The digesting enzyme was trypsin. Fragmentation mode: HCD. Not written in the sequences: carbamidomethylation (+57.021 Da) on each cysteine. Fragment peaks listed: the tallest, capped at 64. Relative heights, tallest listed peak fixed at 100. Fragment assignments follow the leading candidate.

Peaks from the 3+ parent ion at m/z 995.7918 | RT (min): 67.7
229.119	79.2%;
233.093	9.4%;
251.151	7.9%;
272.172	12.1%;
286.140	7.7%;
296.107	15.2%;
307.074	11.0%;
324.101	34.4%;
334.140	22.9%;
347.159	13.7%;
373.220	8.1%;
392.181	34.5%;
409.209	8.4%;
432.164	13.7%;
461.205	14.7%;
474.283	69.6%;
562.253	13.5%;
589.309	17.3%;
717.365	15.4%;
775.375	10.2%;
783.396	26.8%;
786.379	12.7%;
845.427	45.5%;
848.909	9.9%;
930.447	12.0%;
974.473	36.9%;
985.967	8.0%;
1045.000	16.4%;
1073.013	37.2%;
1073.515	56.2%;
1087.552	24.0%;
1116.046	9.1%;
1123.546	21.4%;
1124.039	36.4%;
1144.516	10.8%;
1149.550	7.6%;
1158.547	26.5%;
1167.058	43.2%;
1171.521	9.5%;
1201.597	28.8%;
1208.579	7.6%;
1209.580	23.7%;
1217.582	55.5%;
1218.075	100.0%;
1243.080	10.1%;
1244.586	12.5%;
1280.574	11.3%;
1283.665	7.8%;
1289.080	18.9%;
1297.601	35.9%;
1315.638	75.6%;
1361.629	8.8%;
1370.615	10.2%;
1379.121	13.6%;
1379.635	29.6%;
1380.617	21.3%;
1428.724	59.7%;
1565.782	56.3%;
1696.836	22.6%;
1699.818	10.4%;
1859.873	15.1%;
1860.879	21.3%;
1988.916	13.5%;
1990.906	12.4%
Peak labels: 474.28 y3 +WIR; 589.31 y4 +D; 717.37 y5 +Q; 845.43 y6 +Q; 974.47 y7 +E; 1087.55 y8 +L; 1201.60 y9 +N; 1315.64 y10 +N; 1428.72 y11 +L; 1565.78 y12 +H; 783.40 y12++; 1696.84 y13 +M; 848.91 y13++; 1859.87 y14 +Y; 930.45 y14++; 1988.92 y15 +E; 1073.01 y17++ +GV; 1123.55 y18++ +T; 1167.06 y19++ +S; 1217.58 y20++ +T; 1297.60 y21++ +C; 1379.12 y22++ +Y; 229.12 b2 +DI; 392.18 b3 +Y; 985.97 y15-H2O++; 1158.55 y19-NH3++; 1208.58 y20-H2O++; 1289.08 y21-NH3++; 1370.62 y22-NH3++; 251.15 int. HL; 286.14 int. GVE; 296.11 int. YC-CO; 324.10 int. YC; 347.16 int. TSTG; 1073.52 y17++ isotope; 1124.04 y18++ isotope; 1218.08 y20++ isotope; 1379.64 y22++ isotope; 1860.88 y14 isotope
Rank 1: DIYCTSTGVEYMHLNNLEQQDWIR - 0.99
Chemical formula: C129H193N35O43S2
Mass error: +3.4 ppm
Cleavages seen: 19 of 23
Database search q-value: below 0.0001